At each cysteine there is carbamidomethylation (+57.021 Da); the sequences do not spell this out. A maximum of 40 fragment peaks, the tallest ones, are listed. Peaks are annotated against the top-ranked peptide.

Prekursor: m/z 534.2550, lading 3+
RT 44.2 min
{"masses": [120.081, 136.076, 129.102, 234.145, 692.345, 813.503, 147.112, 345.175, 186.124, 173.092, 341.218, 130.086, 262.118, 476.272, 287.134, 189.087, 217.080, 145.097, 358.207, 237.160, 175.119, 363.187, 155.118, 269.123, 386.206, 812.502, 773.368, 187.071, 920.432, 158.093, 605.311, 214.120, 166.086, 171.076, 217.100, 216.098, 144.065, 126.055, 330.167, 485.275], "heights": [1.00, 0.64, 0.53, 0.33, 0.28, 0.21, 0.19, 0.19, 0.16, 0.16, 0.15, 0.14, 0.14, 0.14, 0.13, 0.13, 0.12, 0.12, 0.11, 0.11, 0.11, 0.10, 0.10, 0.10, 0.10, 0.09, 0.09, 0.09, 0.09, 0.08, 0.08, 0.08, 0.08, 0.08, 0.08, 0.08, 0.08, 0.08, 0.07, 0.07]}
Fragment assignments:
- y1, 147.112
- y2, 234.145
- y3, 363.187
- y4, 476.272
- y5, 605.311
- y6, 692.345
- b2, 173.092
- b3, 287.134
- b4, 386.206
- b5, 485.275
- y1-H2O, 129.102
- y1-NH3, 130.086
- y3-H2O, 345.175
- b3-H2O, 269.123
- a2, 145.097
- a4, 358.207
- int(NV-CO), 186.124
- int(SE-CO), 189.087
- int(NV), 214.120
- int(TN), 216.098
- int(SE), 217.080
- int(SEI), 330.167
- imm(Y), 136.076
Assignment: ATNVVM[+15.9949]NYSEIESK
Conf.: 99%
Next best: none
Mods: oxidation on M6
Chemical formula: C67H109N17O26S
Monoisotopic mass: 1599.7450 Da
Error: -1.2 ppm
Matched intensity: 60%
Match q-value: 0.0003
Residues the ladder does not order: A1-T2, M6-Y8

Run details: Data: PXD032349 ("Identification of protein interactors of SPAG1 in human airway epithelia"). Sample: Homo sapiens. The digest was prepared with trypsin. Fragment spectra were generated by HCD and measured on Q Exactive HF.